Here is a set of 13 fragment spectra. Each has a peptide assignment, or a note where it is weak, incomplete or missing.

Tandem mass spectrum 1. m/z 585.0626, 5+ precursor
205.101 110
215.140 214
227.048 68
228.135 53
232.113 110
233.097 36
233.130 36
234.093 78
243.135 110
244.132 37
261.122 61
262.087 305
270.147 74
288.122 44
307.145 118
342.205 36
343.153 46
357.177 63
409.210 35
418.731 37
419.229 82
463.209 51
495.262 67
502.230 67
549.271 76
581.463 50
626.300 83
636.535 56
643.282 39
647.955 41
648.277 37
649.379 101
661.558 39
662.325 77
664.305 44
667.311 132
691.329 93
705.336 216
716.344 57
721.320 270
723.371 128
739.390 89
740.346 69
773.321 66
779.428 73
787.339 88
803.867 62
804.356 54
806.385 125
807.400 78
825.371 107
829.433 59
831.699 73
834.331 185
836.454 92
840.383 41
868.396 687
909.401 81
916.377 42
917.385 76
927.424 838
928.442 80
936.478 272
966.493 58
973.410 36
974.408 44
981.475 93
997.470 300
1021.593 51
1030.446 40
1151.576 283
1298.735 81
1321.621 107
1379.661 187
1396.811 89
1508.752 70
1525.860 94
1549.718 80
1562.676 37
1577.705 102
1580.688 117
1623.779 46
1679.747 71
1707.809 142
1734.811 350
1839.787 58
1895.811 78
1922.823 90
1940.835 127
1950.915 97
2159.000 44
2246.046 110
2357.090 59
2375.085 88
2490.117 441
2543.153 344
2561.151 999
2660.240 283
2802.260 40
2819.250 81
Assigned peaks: 307.145 is y2 +C[+57.0215]K | 549.271 is y4 +EL | 664.305 is y5 +D | 721.320 is y6 +G | 868.396 is y7 +F | 981.475 is y8 +L | 1950.915 is y16 | 2159.000 is y18 +HA | 2246.046 is y19 +S | 2375.085 is y20 +E | 2490.117 is y21 +D | 2561.151 is y22 +A | 2660.240 is y23 +V | 262.087 is b2 +TC[+57.0215] | 1839.787 is b16 | 1940.835 is b17 +T | 2357.090 is y20-H2O | 2543.153 is y22-H2O | 1321.621 is y23-H2O²⁺ | 2802.260 is y24-H2O | 1922.823 is b17-H2O | 234.093 is a2 | 581.463 is parent-H2O⁵⁺ | 419.229 is int. TLFG
Match: TC[+57.0215]VADESHAGC[+57.0215]EK[+57.0215]SLHTLFGDELC[+57.0215]K
ID confidence: less likely, 30%
Close rivals: TC[+57.0215]VADESHAGC[+57.0215]EKSLH[+57.0215]TLFGDELC[+57.0215]K [less likely, 25%]; TC[+57.0215]VADESHAGC[+57.0215]E[+57.0215]KSLHTLFGDELC[+57.0215]K [less likely, 10%]; TC[+57.0215]VADESH[+57.0215]AGC[+57.0215]EKSLHTLFGDELC[+57.0215]K [less likely, 5%]
These differ only in where the modification sits.

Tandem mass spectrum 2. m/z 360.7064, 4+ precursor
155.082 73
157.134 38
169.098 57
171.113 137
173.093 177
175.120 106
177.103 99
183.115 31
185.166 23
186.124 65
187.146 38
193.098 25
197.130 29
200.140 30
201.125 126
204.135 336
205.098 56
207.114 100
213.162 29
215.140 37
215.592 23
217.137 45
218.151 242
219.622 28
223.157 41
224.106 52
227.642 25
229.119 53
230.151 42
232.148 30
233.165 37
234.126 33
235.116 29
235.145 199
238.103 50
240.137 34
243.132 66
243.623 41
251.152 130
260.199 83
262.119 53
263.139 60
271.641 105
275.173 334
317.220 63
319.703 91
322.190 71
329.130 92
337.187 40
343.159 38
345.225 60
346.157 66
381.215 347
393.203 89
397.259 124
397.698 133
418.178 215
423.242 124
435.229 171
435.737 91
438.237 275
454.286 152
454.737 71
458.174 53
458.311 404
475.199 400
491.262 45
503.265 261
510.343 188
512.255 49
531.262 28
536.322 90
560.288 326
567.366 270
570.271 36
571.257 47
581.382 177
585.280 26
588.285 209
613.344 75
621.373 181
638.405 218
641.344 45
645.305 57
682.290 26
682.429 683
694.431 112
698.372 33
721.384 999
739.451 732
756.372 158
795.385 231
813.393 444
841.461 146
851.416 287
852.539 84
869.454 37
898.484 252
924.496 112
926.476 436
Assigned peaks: 260.199 is y2 +IK | 397.259 is y3 +H | 510.343 is y4 +L | 581.382 is y5 +A | 682.429 is y6 +T | 852.539 is y8 +GI | 346.157 is b2 +[+57.0215]-C[+57.0215]K | 475.199 is b3 +E | 238.103 is b3²⁺ | 588.285 is b4 +L | 645.305 is b5 +G | 329.130 is b2-NH3 | 458.174 is b3-NH3 | 570.271 is b4-H2O | 571.257 is b4-NH3 | 560.288 is a4
Match: [+57.0215]-C[+57.0215]KELGITALHIK
ID confidence: about even, 55%
Close rivals: C[+57.0215]K[+57.0215]ELGITALHIK [less likely, 20%]
These differ only in where the modification sits.

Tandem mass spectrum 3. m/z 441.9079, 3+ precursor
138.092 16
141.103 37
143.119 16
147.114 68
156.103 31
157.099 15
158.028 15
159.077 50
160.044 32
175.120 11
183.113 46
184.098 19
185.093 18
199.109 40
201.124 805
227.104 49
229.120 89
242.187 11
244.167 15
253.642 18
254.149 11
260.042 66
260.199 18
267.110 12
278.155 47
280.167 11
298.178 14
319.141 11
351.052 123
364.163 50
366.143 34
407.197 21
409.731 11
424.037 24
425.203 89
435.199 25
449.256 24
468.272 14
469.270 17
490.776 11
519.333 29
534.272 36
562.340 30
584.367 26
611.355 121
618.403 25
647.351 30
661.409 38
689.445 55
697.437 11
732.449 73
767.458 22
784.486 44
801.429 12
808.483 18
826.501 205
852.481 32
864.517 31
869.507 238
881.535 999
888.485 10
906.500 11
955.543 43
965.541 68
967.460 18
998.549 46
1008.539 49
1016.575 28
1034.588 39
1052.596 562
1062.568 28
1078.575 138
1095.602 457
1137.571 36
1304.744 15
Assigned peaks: 147.114 is y1 +K | 278.155 is y2 +M | 449.256 is y3 +K[+43.0058] | 562.340 is y4 +L | 661.409 is y5 +V | 732.449 is y6 +A | 869.507 is y7 +H | 998.549 is y8 +E | 1095.602 is y9 +P | 229.120 is b2 +DL | 852.481 is y7-NH3 | 490.776 is y8-H2O²⁺ | 1078.575 is y9-NH3 | 201.124 is a2 | 298.178 is a3 | 364.163 is int. PEH | 435.199 is int. PEHA | 534.272 is int. PEHAV | 647.351 is int. PEHAVL
Match: DLPEHAVLK[+43.0058]MK
ID confidence: highly likely, 90%
Precursor error: +0.2 ppm; Taxon: Homo sapiens; Residues whose order the peaks leave open: D1-L2

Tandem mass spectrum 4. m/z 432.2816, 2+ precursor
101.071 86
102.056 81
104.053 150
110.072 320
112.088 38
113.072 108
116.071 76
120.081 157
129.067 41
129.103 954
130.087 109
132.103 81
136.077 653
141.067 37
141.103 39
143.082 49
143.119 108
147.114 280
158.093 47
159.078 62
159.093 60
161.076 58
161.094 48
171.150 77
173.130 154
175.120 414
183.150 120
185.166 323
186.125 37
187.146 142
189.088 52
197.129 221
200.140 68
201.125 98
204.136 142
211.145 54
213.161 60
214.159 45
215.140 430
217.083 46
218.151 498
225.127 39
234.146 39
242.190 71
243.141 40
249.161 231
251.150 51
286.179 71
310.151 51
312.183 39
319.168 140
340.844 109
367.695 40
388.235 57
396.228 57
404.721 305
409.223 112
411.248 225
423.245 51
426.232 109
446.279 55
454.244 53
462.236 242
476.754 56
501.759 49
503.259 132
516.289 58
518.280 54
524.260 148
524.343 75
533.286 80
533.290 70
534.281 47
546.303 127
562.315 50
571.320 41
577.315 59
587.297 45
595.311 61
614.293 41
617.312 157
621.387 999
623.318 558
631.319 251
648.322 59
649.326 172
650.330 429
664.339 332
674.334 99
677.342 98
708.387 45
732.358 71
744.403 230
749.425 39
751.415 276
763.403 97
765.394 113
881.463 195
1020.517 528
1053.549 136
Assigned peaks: 175.120 is y1 +R | 312.183 is y2 +H | 411.248 is y3 +V | 524.343 is y4 +I | 621.387 is y5 +P | 242.190 is b2 +KI | 158.093 is y1-NH3 | 218.151 is b4-NH3²⁺ | 110.072 is imm. H | 112.088 is imm. R-NH3
Match: KIPIVHR picked at isotope +1
ID confidence: highly likely, 90%
Taxon: Homo sapiens; Residues whose order the peaks leave open: K1-I2

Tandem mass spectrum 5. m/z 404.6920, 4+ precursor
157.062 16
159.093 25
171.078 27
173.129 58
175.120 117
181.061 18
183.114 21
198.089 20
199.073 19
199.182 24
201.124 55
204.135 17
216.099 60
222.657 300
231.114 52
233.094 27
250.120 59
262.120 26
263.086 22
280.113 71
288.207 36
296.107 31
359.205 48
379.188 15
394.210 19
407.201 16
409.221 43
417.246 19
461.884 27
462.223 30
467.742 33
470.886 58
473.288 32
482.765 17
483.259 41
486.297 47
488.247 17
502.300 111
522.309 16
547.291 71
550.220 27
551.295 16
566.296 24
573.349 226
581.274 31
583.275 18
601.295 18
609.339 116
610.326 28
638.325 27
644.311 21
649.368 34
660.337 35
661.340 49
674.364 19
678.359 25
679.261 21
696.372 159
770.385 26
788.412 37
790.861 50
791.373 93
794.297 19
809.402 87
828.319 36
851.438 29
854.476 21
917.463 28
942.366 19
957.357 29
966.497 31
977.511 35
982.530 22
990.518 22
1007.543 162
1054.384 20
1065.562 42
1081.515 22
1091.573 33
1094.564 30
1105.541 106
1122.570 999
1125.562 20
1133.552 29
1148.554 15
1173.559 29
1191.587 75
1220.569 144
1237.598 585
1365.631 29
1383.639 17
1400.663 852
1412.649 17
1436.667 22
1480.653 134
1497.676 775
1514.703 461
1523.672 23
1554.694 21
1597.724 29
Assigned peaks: 175.120 is y1 +R | 222.657 is y3²⁺ +IR | 573.349 is y4 +E | 851.438 is y6 +YD | 1007.543 is y7 +R | 1122.570 is y8 +D | 1237.598 is y9 +N[+0.9840] | 1400.663 is y10 +Y | 1514.703 is y11 +N | 216.099 is b2 +TN | 990.518 is y7-NH3 | 1105.541 is y8-NH3 | 1220.569 is y9-NH3 | 1383.639 is y10-NH3 | 1497.676 is y11-NH3 | 198.089 is b2-H2O | 199.073 is b2-NH3
Match: TNYN[+0.9840]DRYDEIRR
ID confidence: almost certain, 98%
Precursor error: +0.2 ppm; Taxon: Homo sapiens; Residues whose order the peaks leave open: Y7-D8, I10-R11

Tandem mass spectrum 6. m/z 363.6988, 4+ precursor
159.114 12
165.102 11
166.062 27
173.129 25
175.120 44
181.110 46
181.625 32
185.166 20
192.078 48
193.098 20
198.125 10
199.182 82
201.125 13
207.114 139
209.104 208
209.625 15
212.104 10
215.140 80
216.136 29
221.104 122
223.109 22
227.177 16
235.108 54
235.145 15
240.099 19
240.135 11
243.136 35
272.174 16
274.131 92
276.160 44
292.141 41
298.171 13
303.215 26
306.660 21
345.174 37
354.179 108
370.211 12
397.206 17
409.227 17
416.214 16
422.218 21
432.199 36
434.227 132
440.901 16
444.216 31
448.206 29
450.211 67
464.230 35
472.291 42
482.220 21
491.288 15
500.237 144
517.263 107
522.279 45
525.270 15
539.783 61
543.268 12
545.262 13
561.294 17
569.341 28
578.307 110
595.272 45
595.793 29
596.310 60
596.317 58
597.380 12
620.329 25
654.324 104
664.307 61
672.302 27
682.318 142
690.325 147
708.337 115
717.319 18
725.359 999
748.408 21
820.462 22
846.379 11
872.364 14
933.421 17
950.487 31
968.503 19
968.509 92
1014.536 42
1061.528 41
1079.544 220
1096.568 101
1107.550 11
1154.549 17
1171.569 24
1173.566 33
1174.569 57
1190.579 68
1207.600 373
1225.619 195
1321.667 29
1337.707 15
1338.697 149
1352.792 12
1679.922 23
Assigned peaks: 181.625 is y3²⁺ +SKK | 491.288 is y4 +E | 620.329 is y5 +E | 968.503 is y7 +YK[+57.0215] | 1096.568 is y8 +Q | 1225.619 is y9 +E | 1338.697 is y10 +L | 227.177 is b2 +LL | 1079.544 is y8-NH3 | 539.783 is y8-H2O²⁺ | 1207.600 is y9-H2O | 1321.667 is y10-NH3 | 199.182 is a2
Match: LLEQYK[+57.0215]EESKK
ID confidence: more likely than not, 70%

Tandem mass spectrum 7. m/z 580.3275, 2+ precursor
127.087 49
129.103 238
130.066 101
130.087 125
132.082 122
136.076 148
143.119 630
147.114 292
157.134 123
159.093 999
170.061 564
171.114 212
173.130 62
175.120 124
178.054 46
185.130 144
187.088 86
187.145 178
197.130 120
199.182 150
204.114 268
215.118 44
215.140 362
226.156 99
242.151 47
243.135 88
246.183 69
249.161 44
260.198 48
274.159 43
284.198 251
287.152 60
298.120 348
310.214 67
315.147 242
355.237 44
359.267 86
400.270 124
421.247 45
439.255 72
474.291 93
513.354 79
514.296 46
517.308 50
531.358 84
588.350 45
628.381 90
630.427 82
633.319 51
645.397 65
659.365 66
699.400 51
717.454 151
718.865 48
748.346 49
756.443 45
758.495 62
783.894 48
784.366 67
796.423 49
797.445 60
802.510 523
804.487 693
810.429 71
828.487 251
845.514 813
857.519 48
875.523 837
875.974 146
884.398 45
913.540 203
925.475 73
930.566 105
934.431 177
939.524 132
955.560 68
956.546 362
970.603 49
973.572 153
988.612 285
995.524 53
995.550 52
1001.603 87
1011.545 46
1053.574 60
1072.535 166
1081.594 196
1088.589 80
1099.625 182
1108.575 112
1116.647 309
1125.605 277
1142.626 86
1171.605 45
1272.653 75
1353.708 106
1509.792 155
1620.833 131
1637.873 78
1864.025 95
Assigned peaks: 147.114 is y1 +K | 246.183 is y2 +V | 359.267 is y3 +L | 474.291 is y4 +D | 645.397 is y5 +K[+43.0058] | 845.514 is y7 +SL | 973.572 is y8 +Q | 315.147 is b2 +WQ | 129.103 is y1-H2O | 130.087 is y1-NH3 | 828.487 is y7-NH3 | 955.560 is y8-H2O | 956.546 is y8-NH3 | 298.120 is b2-NH3 | 784.366 is b6-NH3 | 287.152 is a2 | 159.093 is imm. W
Match: WQSLK[+43.0058]DLVK
ID confidence: highly likely, 90%
Precursor error: +0.6 ppm; Taxon: Homo sapiens; Residues whose order the peaks leave open: S3-L4

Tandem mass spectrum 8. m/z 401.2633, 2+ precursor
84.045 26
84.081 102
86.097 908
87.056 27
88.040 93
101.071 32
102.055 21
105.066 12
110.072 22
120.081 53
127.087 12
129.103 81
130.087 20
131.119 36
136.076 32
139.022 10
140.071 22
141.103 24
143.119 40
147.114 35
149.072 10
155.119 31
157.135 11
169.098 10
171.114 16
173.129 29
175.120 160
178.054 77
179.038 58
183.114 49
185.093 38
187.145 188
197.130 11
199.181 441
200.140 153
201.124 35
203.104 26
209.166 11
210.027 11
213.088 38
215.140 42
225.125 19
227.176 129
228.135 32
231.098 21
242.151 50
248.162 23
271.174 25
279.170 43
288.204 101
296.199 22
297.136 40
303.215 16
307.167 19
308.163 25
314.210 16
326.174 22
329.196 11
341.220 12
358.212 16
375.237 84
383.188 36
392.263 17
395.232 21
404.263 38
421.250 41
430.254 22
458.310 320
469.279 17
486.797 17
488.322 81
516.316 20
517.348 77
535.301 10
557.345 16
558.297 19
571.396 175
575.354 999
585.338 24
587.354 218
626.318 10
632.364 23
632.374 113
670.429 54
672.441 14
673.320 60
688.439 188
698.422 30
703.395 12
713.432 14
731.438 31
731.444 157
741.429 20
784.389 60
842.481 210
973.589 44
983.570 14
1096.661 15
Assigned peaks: 175.120 is y1 +R | 375.237 is y3 +TV | 488.322 is y4 +I | 575.354 is y5 +S | 688.439 is y6 +L | 227.176 is b2 +LL | 314.210 is b3 +S | 358.212 is y3-NH3 | 557.345 is y5-H2O | 670.429 is y6-H2O | 209.166 is b2-H2O | 296.199 is b3-H2O | 199.181 is a2 | 392.263 is parent-H2O²⁺ | 173.129 is int. LS-CO | 183.114 is int. LS-H2O | 187.145 is int. IT-CO | 197.130 is int. IT-H2O | 201.124 is int. LS | 215.140 is int. IT | 86.097 is imm. L/I
Match: LLSITVR
ID confidence: more likely than not, 70%

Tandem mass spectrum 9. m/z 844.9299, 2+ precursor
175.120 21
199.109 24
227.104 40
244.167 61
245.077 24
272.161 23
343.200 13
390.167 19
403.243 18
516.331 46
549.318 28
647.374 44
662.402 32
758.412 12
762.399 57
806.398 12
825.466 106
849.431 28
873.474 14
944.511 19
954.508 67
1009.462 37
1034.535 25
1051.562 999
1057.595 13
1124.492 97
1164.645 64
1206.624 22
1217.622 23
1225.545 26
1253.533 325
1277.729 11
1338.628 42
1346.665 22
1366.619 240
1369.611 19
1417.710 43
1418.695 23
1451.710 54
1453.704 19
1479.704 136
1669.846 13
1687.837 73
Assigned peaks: 873.474 is y8 | 944.511 is y9 +A | 1057.595 is y10 +L | 1217.622 is y11 +C[+57.0215] | 1346.665 is y12 +E | 1417.710 is y13 +A | 272.161 is b2 +[+57.0215]-TI | 343.200 is b3 +A | 1453.704 is b13-H2O | 244.167 is a2
Match: [+57.0215]-TIAEC[+57.0215]LADELINAAK
ID confidence: less likely, 35%

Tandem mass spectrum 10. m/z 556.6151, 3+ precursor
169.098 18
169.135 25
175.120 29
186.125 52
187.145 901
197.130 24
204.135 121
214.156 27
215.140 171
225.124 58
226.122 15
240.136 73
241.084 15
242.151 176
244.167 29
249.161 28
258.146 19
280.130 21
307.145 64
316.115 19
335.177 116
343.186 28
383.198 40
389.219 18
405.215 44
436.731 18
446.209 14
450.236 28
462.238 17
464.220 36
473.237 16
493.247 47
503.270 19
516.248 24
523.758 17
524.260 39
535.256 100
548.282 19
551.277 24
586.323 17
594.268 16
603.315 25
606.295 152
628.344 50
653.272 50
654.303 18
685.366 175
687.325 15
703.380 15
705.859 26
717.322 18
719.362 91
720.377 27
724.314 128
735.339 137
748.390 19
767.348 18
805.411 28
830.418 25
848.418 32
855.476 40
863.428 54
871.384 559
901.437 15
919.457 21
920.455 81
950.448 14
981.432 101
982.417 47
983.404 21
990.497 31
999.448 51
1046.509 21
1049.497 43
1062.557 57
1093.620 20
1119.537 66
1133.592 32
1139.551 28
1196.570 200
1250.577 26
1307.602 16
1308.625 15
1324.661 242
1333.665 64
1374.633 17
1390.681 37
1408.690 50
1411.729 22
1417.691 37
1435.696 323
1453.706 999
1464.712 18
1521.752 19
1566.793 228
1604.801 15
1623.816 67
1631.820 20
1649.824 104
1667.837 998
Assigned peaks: 204.135 is y2 +GK | 335.177 is y3 +M | 464.220 is y4 +E | 535.256 is y5 +A | 606.295 is y6 +A | 735.339 is y7 +E | 920.455 is y8 +K[+57.0215] | 1049.497 is y9 +E | 1196.570 is y10 +F | 1324.661 is y11 +K | 1453.706 is y12 +E | 1566.793 is y13 +I | 215.140 is b2 +TI | 748.390 is b6 | 1062.557 is b8 +K[+57.0215]E | 1133.592 is b9 +A | 1333.665 is b11 +AE | 1464.712 is b12 +M | 186.125 is y2-H2O | 446.209 is y4-H2O | 717.322 is y7-H2O | 516.248 is y9-H2O²⁺ | 1435.696 is y12-H2O | 197.130 is b2-H2O | 187.145 is a2 | 1667.837 is parent | 240.136 is int. EK-H2O | 258.146 is int. EK | 405.215 is int. EKF | 462.238 is int. FEK[+57.0215]
Match: TIEKFEK[+57.0215]EAAEMGK
ID confidence: more likely than not, 65%
Close rivals: TIEKFE[+57.0215]KEAAEMGK [less likely, 5%]
These differ only in where the modification sits.

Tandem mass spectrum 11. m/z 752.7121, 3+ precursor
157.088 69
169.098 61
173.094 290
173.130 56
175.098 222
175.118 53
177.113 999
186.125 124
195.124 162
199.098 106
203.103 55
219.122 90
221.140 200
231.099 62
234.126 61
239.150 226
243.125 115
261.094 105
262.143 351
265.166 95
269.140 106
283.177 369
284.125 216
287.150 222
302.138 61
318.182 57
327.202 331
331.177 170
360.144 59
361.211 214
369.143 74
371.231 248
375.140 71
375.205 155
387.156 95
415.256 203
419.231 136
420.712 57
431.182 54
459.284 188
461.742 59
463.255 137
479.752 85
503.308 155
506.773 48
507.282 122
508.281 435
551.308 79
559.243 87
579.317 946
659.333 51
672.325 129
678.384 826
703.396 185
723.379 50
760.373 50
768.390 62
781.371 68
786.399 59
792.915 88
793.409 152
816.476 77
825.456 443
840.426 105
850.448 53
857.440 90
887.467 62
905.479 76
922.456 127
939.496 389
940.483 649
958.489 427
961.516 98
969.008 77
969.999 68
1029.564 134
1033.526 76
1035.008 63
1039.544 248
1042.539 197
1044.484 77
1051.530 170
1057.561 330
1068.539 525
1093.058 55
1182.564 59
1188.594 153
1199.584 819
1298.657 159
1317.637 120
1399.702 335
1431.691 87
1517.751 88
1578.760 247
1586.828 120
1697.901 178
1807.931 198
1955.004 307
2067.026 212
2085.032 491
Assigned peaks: 262.143 is y2 +DK | 361.211 is y3 +V | 508.281 is y4 +F | 579.317 is y5 +A | 678.384 is y6 +V | 825.456 is y7 +F | 939.496 is y8 +N | 1068.539 is y9 +E | 1199.584 is y10 +M | 1298.657 is y11 +V | 1399.702 is y12 +T | 792.915 is y13²⁺ +K[+57.0215] | 1697.901 is y14 +L | 1955.004 is y16 +EQ | 1042.539 is y17²⁺ +E | 1093.058 is y18²⁺ +T | 173.094 is b2 +AT | 302.138 is b3 +E | 431.182 is b4 +E | 559.243 is b5 +Q | 672.325 is b6 +L | 857.440 is b7 +K[+57.0215] | 958.489 is b8 +T | 479.752 is b8²⁺ | 1057.561 is b9 +V | 1188.594 is b10 +M | 1317.637 is b11 +E | 659.333 is b11²⁺ | 1431.691 is b12 +N | 1578.760 is b13 +F | 331.177 is y6-NH3²⁺ | 461.742 is y8-NH3²⁺ | 1051.530 is y9-NH3 | 1182.564 is y10-NH3 | 1807.931 is y15-H2O | 969.008 is y16-H2O²⁺ | 2067.026 is y17-NH3 | 1033.526 is y17-H2O²⁺ | 284.125 is b3-H2O | 840.426 is b7-NH3 | 420.712 is b7-NH3²⁺ | 940.483 is b8-H2O | 1039.544 is b9-H2O | 781.371 is b13-NH3²⁺ | 1029.564 is a9 | 203.103 is int. TE-CO | 231.099 is int. TE | 261.094 is int. ME | 318.182 is int. FVA | 360.144 is int. TEE | 369.143 is int. EEQ-H2O | 387.156 is int. EEQ
Match: ATEEQLK[+57.0215]TVMENFVAFVDK
ID confidence: highly likely, 90%
Precursor error: +0.0 ppm; Taxon: Bos taurus; Residues whose order the peaks leave open: D18-K19

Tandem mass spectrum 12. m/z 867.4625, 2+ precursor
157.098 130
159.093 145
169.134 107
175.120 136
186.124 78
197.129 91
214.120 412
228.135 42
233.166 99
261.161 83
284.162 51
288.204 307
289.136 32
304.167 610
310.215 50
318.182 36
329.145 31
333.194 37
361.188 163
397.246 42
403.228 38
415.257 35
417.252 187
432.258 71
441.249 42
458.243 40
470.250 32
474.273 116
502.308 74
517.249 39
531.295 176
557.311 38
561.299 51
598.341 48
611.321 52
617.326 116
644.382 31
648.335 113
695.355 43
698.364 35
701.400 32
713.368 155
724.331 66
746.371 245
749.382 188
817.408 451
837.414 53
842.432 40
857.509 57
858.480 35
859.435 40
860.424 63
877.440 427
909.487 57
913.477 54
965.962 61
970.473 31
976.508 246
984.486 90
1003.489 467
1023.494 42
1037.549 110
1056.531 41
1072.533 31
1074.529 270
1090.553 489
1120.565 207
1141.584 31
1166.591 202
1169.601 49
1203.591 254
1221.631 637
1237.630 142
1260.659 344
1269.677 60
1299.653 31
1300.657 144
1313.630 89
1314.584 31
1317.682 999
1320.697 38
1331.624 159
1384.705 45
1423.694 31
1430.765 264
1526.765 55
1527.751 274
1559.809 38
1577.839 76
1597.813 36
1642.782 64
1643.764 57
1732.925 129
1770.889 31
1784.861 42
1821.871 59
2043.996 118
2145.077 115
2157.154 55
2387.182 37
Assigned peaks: 175.120 is y1 +R | 288.204 is y2 +L | 432.258 is y4 +SG | 561.299 is y5 +E | 648.335 is y6 +S | 749.382 is y7 +T | 877.440 is y8 +Q | 976.508 is y9 +V | 1090.553 is y10 +N | 1260.659 is y12 +GL | 1317.682 is y13 +G | 1430.765 is y14 +I | 1577.839 is y15 +F | 157.098 is b1 +[+43.0058]-L | 304.167 is b2 +F | 417.252 is b3 +I | 474.273 is b4 +G | 531.295 is b5 +G | 644.382 is b6 +L | 1559.809 is b15 | 859.435 is y8-H2O | 1072.533 is y10-H2O | 1300.657 is y13-NH3 | 186.124 is int. NV-CO | 214.120 is int. NV | 228.135 is int. LN | 233.166 is int. FI-CO | 261.161 is int. FI | 318.182 is int. FIG
Match: [+43.0058]-LFIGGLNVQTSESGLR
ID confidence: highly likely, 90%
Precursor error: -0.2 ppm; Taxon: Homo sapiens; Residues whose order the peaks leave open: S13-G14

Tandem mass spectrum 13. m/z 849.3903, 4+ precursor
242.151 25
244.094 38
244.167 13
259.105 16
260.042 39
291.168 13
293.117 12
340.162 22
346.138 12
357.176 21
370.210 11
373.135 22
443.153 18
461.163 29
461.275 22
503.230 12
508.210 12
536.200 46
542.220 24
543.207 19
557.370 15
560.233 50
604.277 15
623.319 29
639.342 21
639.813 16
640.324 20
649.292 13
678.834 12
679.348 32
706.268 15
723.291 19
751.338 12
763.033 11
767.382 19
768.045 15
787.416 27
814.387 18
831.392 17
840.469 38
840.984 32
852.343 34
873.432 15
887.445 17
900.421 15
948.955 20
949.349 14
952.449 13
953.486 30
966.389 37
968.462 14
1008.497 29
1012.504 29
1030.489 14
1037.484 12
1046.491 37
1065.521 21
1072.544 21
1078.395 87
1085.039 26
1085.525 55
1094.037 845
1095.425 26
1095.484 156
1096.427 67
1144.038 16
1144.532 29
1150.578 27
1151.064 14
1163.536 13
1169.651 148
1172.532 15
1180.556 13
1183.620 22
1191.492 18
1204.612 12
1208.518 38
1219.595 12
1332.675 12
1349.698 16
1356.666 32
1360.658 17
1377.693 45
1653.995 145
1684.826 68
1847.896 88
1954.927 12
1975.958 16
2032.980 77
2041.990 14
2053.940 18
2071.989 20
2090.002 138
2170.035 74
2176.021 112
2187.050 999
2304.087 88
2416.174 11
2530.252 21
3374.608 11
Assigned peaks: 291.168 is y3 +GSK | 461.275 is y5 +GL | 679.348 is y7 +SM | 873.432 is y8 +H[+57.0215] | 1072.544 is y10 +QA | 1219.595 is y11 +F | 1356.666 is y12 +H | 678.834 is y12²⁺ | 1684.826 is y15 +TNL | 1847.896 is y16 +Y | 1975.958 is y17 +Q | 2032.980 is y18 +G | 2090.002 is y19 +G | 2187.050 is y20 +P | 1094.037 is y20²⁺ | 1150.578 is y21²⁺ +I | 767.382 is y21³⁺ | 259.105 is b3 +SGN | 346.138 is b4 +S | 461.163 is b5 +D | 560.233 is b6 +V | 723.291 is b7 +Y | 852.343 is b8 +E | 966.389 is b9 +N | 1095.425 is b10 +E | 1208.518 is b11 +I | 2071.989 is y19-H2O | 2170.035 is y20-NH3 | 1085.039 is y20-H2O²⁺ | 1085.525 is y20-NH3²⁺ | 443.153 is b5-H2O | 542.220 is b6-H2O | 543.207 is b6-NH3 | 706.268 is b7-NH3 | 949.349 is b9-NH3 | 1078.395 is b10-NH3 | 1191.492 is b11-NH3 | 244.094 is int. EN | 293.117 is int. YE | 340.162 is int. PGGQ | 373.135 is int. ENE | 503.230 is int. PGGQY | 536.200 is int. YENE | 604.277 is int. PGGQYT
Match: SGNSDVYENEIPGGQYTNLHFQAH[+57.0215]SMGLGSK
ID confidence: more likely than not, 70%

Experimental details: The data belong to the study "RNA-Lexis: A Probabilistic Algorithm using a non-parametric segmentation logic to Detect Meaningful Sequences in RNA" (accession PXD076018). The sample under study is from Homo sapiens. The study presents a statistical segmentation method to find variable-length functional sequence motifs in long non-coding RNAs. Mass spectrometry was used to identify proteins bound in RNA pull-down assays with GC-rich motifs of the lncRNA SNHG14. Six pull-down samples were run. Proteins were cut into peptides with trypsin. MS used: Orbitrap Exploris 480. These are deconvoluted peaks, so an ion of higher charge, the precursor included, can appear at its 1+ m/z.